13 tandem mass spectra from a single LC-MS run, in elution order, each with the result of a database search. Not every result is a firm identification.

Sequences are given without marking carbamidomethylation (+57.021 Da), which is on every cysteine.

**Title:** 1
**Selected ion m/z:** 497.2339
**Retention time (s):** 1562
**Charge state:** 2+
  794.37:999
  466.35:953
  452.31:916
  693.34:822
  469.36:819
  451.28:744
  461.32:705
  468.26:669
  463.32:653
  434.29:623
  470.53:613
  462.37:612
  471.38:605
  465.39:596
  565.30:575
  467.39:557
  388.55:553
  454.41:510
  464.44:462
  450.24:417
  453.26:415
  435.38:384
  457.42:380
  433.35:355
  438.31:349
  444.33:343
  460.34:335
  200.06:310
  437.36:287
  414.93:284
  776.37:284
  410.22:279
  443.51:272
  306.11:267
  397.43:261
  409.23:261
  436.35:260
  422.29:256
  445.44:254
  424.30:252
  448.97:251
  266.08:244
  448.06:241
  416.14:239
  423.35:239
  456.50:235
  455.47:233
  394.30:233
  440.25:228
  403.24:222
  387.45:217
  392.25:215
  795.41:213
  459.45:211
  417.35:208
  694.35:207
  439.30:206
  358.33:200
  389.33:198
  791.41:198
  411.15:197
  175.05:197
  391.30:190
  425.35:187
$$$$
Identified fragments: 175.05 y1 | 200.06 b2 | 306.11 y2 | 434.29 y3 | 565.30 y4 | 693.34 y5 | 694.35 y5 13C | 776.37 y6-H2O | 794.37 y6 | 795.41 y6 13C
Possible peptides:
- AQTQMQMR (99%)

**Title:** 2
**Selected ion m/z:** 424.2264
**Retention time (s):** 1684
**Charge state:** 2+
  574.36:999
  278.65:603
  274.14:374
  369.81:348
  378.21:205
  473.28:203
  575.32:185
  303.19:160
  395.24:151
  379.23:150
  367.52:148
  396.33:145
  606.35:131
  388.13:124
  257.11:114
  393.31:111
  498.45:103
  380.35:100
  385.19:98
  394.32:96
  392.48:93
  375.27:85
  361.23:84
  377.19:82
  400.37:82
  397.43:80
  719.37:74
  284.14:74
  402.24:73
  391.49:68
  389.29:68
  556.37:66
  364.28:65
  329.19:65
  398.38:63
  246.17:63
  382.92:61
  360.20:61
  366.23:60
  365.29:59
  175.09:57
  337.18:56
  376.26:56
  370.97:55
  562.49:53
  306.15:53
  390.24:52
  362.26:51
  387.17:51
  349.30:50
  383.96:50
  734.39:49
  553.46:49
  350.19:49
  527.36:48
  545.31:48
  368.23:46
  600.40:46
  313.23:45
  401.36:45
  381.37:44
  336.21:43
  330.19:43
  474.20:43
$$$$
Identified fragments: 175.09 y1 | 274.14 b2 | 278.65 y6-H2O 2+ | 303.19 y3 | 375.27 b3 | 385.19 y4-NH3 | 402.24 y4 | 473.28 y5 | 474.20 y5 13C | 527.36 b5-H2O | 545.31 b5 | 556.37 y6-H2O | 574.36 y6 | 575.32 y6 13C | 734.39 y7
Possible peptides:
- LCTAVGAR (99%)

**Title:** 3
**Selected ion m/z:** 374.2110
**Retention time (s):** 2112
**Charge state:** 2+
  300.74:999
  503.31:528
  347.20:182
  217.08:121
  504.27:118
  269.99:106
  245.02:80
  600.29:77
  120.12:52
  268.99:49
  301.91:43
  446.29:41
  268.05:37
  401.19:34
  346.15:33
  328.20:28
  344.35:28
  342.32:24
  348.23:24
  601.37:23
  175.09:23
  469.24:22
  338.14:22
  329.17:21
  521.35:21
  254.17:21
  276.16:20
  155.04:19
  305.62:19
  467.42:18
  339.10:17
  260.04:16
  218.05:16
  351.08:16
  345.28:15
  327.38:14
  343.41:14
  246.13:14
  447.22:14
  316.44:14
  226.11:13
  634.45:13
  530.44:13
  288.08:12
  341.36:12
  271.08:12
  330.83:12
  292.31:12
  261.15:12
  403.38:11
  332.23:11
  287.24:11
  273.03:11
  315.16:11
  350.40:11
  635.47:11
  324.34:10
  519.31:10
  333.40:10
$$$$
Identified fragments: 175.09 y1 | 217.08 a2 | 245.02 b2 | 276.16 y2 | 300.74 y6 2+ | 347.20 y3 | 401.19 b4 | 446.29 y4 | 447.22 y4 13C | 503.31 y5 | 504.27 y5 13C | 600.29 y6 | 601.37 y6 13C
Possible peptides:
- FPGVATR (99%)

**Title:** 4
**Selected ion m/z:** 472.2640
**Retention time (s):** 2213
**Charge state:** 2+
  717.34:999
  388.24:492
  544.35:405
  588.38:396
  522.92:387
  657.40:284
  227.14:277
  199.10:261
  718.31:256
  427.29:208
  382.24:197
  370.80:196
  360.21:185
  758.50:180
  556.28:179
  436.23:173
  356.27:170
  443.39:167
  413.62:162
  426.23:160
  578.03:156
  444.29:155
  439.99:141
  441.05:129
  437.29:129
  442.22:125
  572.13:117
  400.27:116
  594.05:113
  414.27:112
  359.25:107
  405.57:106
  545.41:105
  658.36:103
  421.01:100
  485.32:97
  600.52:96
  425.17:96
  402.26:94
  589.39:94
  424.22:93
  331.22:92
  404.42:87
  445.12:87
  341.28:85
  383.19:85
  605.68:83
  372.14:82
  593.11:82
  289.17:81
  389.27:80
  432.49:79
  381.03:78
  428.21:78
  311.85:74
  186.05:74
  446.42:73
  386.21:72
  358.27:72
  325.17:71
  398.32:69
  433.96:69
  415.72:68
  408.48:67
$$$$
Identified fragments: 199.10 a2 | 227.14 b2 | 331.22 y3 | 356.27 b3 | 359.25 y7 2+ | 388.24 y4 | 389.27 y4 13C | 415.72 y8 2+ | 485.32 b4 | 556.28 b5 | 588.38 y6 | 589.39 y6 13C | 717.34 y7 | 718.31 y7 13C
Possible peptides:
- LLEEAGGRV (99%)

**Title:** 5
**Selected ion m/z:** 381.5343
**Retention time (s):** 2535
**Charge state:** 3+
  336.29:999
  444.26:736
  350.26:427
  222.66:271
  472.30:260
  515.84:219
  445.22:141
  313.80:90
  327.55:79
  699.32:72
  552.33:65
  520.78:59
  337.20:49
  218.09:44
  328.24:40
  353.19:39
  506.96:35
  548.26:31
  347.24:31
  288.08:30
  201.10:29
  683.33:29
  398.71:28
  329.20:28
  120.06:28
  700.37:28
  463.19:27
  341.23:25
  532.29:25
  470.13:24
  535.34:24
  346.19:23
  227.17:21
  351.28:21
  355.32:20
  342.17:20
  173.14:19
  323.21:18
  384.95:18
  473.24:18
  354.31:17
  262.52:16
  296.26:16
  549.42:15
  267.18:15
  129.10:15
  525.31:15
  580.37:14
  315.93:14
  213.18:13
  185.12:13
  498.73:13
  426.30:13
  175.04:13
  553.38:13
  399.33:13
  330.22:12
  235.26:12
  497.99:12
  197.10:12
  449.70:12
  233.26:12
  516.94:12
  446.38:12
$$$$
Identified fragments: 201.10 y2-NH3 | 218.09 y2 | 222.66 y4 2+ | 347.24 y3 | 350.26 b5 2+ | 398.71 b6 2+ | 444.26 y4 | 445.22 y4 13C | 463.19 b7 2+ | 552.33 b4 | 553.38 b4 13C | 699.32 b5 | 700.37 b5 13C
Possible peptides:
- FKEFFPEAK (99%)

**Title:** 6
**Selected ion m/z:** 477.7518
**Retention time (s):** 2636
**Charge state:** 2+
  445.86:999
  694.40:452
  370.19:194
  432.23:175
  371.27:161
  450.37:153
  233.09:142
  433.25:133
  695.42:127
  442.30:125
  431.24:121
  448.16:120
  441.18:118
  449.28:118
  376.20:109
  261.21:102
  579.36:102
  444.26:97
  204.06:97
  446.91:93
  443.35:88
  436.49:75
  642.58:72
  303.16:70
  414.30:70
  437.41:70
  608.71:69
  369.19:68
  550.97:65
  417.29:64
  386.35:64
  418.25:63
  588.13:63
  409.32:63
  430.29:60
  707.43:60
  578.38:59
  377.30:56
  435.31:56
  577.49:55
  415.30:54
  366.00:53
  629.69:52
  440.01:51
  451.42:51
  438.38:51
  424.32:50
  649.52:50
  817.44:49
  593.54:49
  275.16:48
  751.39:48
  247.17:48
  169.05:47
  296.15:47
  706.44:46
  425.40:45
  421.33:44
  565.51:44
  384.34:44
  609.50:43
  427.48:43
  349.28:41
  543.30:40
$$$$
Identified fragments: 204.06 y2 | 233.09 a2 | 261.21 b2 | 303.16 y3 | 376.20 b3 | 579.36 y5 | 694.40 y6 | 695.42 y6 13C | 751.39 b6
Possible peptides:
- M(+15.99)LDIYVGK (90%)

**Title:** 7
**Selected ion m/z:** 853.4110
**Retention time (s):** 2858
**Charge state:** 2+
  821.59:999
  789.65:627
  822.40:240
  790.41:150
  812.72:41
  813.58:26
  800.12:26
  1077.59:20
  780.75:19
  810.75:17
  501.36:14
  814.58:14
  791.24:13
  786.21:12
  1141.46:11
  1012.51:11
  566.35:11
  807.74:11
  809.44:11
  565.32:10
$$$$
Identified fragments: 565.32 y5 | 1012.51 b8
Possible peptides:
- (+42.01)-M(+15.99)NAVRPVWESGVM(+15.99)R (60%)

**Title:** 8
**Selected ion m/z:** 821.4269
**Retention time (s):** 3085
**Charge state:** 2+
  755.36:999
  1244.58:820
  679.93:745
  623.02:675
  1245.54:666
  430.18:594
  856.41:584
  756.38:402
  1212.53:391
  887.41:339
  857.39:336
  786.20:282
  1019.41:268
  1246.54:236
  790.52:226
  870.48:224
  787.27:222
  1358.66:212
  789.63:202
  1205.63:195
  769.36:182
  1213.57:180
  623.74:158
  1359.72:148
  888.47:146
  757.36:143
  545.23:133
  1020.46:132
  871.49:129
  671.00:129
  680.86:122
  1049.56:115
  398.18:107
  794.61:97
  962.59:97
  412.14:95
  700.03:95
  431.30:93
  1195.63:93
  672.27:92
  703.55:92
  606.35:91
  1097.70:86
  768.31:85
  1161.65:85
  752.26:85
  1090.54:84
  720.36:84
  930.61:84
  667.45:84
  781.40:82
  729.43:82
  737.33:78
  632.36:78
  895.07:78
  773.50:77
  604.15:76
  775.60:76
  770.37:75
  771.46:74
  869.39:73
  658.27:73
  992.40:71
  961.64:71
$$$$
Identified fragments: 398.18 b4 | 412.14 y4-H2O | 430.18 y4 | 431.30 y4 13C | 545.23 y5 | 606.35 b6-NH3 | 623.02 y11 2+ | 658.27 y6 | 679.93 y12 2+ | 729.43 y13 2+ | 737.33 y7-H2O | 755.36 y7 | 756.38 y7 13C | 768.31 b7-H2O | 769.36 b7-NH3 | 770.37 b7-NH3 13C | 856.41 y8 | 857.39 y8 13C | 869.39 b8-H2O | 870.48 b8-NH3 | 871.49 b8-NH3 13C | 887.41 b8 | 888.47 b8 13C | 1019.41 y9 | 1020.46 y9 13C | 1097.70 b10 | 1195.63 b11-NH3 | 1212.53 b11 | 1213.57 b11 13C | 1244.58 y11 | 1245.54 y11 13C | 1358.66 y12 | 1359.72 y12 13C
Possible peptides:
- ALVNPQYTPLDPEGK (99%)

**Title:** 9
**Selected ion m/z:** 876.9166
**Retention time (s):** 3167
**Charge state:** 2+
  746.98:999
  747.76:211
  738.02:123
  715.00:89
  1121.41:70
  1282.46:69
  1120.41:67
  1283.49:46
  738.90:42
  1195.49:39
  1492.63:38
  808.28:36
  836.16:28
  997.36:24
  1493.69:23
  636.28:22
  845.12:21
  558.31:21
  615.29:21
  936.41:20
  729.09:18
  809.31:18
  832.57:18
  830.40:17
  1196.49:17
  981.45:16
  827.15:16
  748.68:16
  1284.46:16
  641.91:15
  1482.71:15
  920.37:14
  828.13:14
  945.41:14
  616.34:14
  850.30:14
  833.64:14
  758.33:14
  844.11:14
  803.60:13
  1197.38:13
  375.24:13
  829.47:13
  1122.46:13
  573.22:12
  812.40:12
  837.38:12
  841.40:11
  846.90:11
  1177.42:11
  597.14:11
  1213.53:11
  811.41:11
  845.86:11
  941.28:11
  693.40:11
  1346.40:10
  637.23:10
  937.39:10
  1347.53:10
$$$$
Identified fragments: 558.31 y6-H2O | 615.29 y7-H2O | 746.98 b7 | 1120.41 b12
Possible peptides:
- YEGPSGRSGAASGGSGSIR (50%)

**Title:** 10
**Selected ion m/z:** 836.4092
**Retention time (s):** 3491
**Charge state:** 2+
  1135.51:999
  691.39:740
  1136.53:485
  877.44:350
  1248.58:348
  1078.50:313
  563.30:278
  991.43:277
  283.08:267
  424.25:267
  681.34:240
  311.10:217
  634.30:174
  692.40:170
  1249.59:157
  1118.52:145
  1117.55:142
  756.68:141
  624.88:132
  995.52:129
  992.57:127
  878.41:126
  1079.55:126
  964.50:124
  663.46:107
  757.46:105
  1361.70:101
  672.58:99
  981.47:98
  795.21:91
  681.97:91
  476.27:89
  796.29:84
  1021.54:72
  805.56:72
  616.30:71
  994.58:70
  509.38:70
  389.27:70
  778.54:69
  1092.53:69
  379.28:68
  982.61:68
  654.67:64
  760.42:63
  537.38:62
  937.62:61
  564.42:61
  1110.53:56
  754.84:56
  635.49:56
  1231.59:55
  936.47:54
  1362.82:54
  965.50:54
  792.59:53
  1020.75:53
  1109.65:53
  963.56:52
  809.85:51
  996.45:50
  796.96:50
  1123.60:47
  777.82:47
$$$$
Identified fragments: 283.08 a2 | 311.10 b2 | 389.27 y4 | 424.25 b3 | 476.27 y5 | 509.38 a4 | 537.38 b4 | 563.30 y6 | 564.42 y6 13C | 616.30 y7-H2O | 624.88 y13 2+ | 634.30 y7 | 635.49 y7 13C | 663.46 b6-H2O | 672.58 y14-H2O 2+ | 681.34 b6 | 691.39 y8 | 692.40 y8 13C | 754.84 y15 2+ | 877.44 y9 | 878.41 y9 13C | 963.56 b8-H2O | 964.50 b8-NH3 | 965.50 b8-NH3 13C | 981.47 b8 | 982.61 b8 13C | 991.43 y10 | 992.57 y10 13C | 1021.54 b9-NH3 | 1078.50 y11 | 1079.55 y11 13C | 1092.53 b10-NH3 | 1109.65 b10 | 1117.55 y12-H2O | 1118.52 y12-NH3 | 1135.51 y12 | 1136.53 y12 13C | 1231.59 y13-NH3 | 1248.58 y13 | 1249.59 y13 13C | 1361.70 y14 | 1362.82 y14 13C
Possible peptides:
- YFLLGSNWGASSGNAK (99%)

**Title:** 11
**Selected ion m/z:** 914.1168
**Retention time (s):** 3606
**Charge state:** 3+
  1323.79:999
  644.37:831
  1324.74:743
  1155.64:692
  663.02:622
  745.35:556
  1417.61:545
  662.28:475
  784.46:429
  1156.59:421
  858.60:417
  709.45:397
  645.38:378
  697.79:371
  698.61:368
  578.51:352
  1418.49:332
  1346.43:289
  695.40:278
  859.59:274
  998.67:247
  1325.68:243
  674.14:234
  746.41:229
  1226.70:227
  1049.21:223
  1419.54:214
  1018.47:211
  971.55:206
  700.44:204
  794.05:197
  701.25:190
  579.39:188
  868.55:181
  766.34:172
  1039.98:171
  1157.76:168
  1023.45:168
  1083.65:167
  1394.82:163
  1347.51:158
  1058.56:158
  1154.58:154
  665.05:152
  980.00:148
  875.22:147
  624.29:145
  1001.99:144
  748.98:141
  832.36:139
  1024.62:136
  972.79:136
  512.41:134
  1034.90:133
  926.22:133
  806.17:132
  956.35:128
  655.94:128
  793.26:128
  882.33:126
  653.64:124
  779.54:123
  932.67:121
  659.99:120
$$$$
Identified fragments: 578.51 y11 2+ | 624.29 b14 2+ | 644.37 y6 | 645.38 y6 13C | 697.79 y14 2+ | 700.44 b16-H2O 2+ | 709.45 b16 2+ | 745.35 y7 | 746.41 y7 13C | 748.98 b17-H2O 2+ | 784.46 b18-H2O 2+ | 793.26 b18 2+ | 832.36 b9 | 858.60 y8 | 859.59 y8 13C | 971.55 y9 | 998.67 b22 2+ | 1018.47 b11 | 1039.98 b23-H2O 2+ | 1049.21 b23 2+ | 1058.56 y10 | 1155.64 y11 | 1156.59 y11 13C | 1226.70 y12 | 1323.79 y13 | 1324.74 y13 13C | 1394.82 y14 | 1417.61 b16 | 1418.49 b16 13C
Possible peptides:
- SGHGSGFMADAGDGVAPAPSLLTPLTTGR (90%)

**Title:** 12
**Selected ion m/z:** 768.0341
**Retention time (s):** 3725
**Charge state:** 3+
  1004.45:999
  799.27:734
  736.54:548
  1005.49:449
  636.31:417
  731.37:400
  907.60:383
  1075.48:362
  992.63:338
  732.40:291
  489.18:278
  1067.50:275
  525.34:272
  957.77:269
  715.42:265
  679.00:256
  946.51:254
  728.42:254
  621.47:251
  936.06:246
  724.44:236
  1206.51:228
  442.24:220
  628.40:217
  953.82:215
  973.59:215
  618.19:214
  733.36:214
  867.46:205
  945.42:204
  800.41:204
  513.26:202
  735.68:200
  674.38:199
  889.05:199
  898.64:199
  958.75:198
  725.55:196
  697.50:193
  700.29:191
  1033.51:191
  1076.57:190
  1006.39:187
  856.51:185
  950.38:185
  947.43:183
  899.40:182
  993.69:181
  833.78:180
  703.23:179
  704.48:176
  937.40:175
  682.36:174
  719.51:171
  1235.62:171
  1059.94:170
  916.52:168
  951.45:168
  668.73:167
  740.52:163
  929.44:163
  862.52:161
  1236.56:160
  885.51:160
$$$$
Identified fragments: 489.18 y4 | 618.19 y10 2+ or y5-H2O | 636.31 y5 | 679.00 b13 2+ | 799.27 y6 | 800.41 y6 13C | 833.78 b15 2+ | 867.46 b8 | 907.60 b16 2+ | 929.44 y7-NH3 | 945.42 y16 2+ | 946.51 y7 | 947.43 y7 13C | 950.38 b9-H2O | 1033.51 y8 | 1067.50 b10 | 1235.62 y10 | 1236.56 y10 13C
Possible peptides:
- AIIDNPNETVSDSFYFVENK (90%)

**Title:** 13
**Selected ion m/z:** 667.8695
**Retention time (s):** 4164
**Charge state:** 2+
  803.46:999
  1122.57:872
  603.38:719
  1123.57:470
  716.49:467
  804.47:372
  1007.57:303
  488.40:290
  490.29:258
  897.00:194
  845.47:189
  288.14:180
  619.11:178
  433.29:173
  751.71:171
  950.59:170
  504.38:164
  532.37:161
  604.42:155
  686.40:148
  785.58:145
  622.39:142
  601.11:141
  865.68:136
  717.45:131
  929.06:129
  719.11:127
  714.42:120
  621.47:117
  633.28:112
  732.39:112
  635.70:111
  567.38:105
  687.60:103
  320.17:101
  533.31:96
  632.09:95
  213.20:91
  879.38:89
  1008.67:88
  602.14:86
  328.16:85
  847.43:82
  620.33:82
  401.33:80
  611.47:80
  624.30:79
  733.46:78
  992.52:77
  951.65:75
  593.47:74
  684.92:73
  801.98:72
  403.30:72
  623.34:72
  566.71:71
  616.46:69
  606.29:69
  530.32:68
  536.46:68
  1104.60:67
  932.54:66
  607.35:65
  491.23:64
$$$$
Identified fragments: 213.20 b2 | 288.14 y2 | 328.16 b3 | 401.33 y3 | 488.40 y4 | 504.38 y9 2+ or a5 | 532.37 b5 | 603.38 y5 | 604.42 y5 13C | 611.47 y11 2+ | 714.42 b7-H2O | 716.49 y6 | 717.45 y6 13C | 732.39 b7 | 803.46 y7 | 804.47 y7 13C | 847.43 b8 | 932.54 y8-H2O | 950.59 y8 | 951.65 y8 13C | 1007.57 y9 | 1008.67 y9 13C | 1104.60 y10-H2O | 1122.57 y10 | 1123.57 y10 13C
Possible peptides:
- LVDGFSLDSLLR (99%)

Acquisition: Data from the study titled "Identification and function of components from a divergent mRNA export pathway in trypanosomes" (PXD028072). Species sampled: Trypanosoma cruzi Dm28c. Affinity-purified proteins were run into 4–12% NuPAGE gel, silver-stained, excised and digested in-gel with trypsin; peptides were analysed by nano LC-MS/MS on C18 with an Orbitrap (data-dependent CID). Recorded for this sample: strain: Dm28c; genotype: wild type. The protease used was trypsin. Spectra from LTQ Orbitrap XL ETD. The fragment scans are low resolution (about ±0.5 m/z).